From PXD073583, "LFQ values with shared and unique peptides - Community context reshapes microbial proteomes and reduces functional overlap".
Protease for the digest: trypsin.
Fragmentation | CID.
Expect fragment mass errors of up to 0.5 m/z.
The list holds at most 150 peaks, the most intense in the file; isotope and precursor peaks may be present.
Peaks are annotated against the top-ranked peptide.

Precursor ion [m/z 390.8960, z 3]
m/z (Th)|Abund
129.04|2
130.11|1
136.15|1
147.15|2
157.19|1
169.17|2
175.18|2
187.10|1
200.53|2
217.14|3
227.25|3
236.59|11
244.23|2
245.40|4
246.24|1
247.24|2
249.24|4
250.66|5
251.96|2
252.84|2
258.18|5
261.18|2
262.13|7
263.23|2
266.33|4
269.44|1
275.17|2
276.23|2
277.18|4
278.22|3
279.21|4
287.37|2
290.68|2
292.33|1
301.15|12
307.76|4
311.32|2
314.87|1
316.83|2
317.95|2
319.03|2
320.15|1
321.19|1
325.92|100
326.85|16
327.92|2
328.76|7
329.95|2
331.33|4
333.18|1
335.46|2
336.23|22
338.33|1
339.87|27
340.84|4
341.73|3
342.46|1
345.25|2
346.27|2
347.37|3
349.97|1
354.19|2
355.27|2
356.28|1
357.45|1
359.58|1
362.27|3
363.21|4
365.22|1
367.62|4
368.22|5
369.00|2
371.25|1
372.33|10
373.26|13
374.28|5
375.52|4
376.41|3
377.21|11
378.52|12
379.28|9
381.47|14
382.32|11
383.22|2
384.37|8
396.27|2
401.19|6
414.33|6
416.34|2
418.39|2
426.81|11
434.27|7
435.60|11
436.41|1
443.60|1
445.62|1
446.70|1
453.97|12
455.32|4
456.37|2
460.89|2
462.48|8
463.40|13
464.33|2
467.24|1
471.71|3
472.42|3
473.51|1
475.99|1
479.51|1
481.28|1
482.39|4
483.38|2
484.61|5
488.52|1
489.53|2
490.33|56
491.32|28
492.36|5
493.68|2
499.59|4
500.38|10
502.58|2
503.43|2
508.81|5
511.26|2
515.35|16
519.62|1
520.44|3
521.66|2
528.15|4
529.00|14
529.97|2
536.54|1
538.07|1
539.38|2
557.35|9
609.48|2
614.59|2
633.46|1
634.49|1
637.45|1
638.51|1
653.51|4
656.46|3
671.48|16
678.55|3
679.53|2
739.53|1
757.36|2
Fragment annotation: y2 +PK = 244.23, y3 +G = 301.15, y4 +I = 414.33, y5 +T = 515.35, y7 +GV = 671.48, y7(2+) = 336.23, b4 = 401.19, b5 +V = 500.38, b6 +G = 557.35, b7 +V = 656.46, b8 +T = 757.36, b9-H2O(2+) = 426.81, a4 = 373.26
ID: LADTVGVTIGPK
Certainty: confident
Other candidates: -
Modified residues: none; Molecular formula: C52H91N13O17; Error: +0.5 ppm; Intensity explained: 16%; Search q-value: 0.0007; Neutral mass: 1169.666 Da; Stretches of unproven order: L1-T4, P11-K12